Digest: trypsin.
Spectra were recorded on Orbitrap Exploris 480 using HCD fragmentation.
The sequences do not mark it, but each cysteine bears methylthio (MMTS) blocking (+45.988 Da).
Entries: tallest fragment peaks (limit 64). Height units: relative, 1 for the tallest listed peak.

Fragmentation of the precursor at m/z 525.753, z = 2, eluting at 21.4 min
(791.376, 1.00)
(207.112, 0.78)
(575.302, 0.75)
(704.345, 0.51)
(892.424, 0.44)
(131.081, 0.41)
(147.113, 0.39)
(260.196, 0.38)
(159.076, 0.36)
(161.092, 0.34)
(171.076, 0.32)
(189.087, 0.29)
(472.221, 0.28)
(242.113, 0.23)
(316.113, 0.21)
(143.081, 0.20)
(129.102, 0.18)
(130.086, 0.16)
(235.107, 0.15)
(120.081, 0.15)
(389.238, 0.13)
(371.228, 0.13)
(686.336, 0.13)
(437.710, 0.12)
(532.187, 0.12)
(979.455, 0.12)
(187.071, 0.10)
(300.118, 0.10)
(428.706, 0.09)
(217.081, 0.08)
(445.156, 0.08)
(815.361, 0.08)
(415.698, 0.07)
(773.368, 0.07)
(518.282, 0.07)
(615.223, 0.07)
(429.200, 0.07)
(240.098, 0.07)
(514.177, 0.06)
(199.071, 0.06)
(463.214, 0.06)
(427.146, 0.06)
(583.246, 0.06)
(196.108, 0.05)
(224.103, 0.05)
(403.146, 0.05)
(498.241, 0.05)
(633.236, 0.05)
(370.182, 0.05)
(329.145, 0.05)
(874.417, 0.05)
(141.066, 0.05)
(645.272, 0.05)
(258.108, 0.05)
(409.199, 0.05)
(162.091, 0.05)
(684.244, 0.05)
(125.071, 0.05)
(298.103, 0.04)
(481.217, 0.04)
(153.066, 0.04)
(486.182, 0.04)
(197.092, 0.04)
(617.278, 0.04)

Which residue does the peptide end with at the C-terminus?
Lysine, i.e. K.

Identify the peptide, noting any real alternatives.
ASTSEGEEIK
How sure: 90%

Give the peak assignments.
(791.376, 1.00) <y7>
(207.112, 0.78) <n/a>
(575.302, 0.75) <y5>
(704.345, 0.51) <y6>
(892.424, 0.44) <y8>
(131.081, 0.41) <a2>
(147.113, 0.39) <y1>
(260.196, 0.38) <y2>
(159.076, 0.36) <b2>
(161.092, 0.34) <internal ST-CO>
(171.076, 0.32) <internal ST-H2O>
(189.087, 0.29) <internal ST>
(472.221, 0.28) <n/a>
(242.113, 0.23) <b3-H2O>
(316.113, 0.21) <internal EGE>
(143.081, 0.20) <n/a>
(129.102, 0.18) <y1-H2O>
(130.086, 0.16) <y1-NH3>
(235.107, 0.15) <n/a>
(120.081, 0.15) <n/a>
(389.238, 0.13) <y3>
(371.228, 0.13) <y3-H2O>
(686.336, 0.13) <y6-H2O>
(437.710, 0.12) <y8-H2O(2+)>
(532.187, 0.12) <n/a>
(979.455, 0.12) <y9>
(187.071, 0.10) <internal EG>
(300.118, 0.10) <n/a>
(428.706, 0.09) <n/a>
(217.081, 0.08) <internal SE>
(445.156, 0.08) <internal EGEE>
(815.361, 0.08) <n/a>
(415.698, 0.07) <n/a>
(773.368, 0.07) <y7-H2O>
(518.282, 0.07) <y4>
(615.223, 0.07) <n/a>
(429.200, 0.07) <internal GEEI>
(240.098, 0.07) <n/a>
(514.177, 0.06) <n/a>
(199.071, 0.06) <internal SE-H2O>
(463.214, 0.06) <n/a>
(427.146, 0.06) <n/a>
(583.246, 0.06) <n/a>
(196.108, 0.05) <n/a>
(224.103, 0.05) <n/a>
(403.146, 0.05) <internal SEGE>
(498.241, 0.05) <n/a>
(633.236, 0.05) <n/a>
(370.182, 0.05) <n/a>
(329.145, 0.05) <b4-H2O>
(874.417, 0.05) <y8-H2O>
(141.066, 0.05) <b2-H2O>
(645.272, 0.05) <n/a>
(258.108, 0.05) <n/a>
(409.199, 0.05) <n/a>
(162.091, 0.05) <n/a>
(684.244, 0.05) <n/a>
(125.071, 0.05) <n/a>
(298.103, 0.04) <internal EGE-H2O>
(481.217, 0.04) <n/a>
(153.066, 0.04) <n/a>
(486.182, 0.04) <n/a>
(197.092, 0.04) <n/a>
(617.278, 0.04) <n/a>

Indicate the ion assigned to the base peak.
m/z: 791.376 | Ion: y7 | Description: the last 7 residues (SEGEEIK), charge 1+

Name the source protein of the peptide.
Uncharacterized protein (MARPO_0081s0068, A0A2R6WKH0), residues 4040 to 4049.

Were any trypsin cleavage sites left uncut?
None.

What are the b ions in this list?
b2.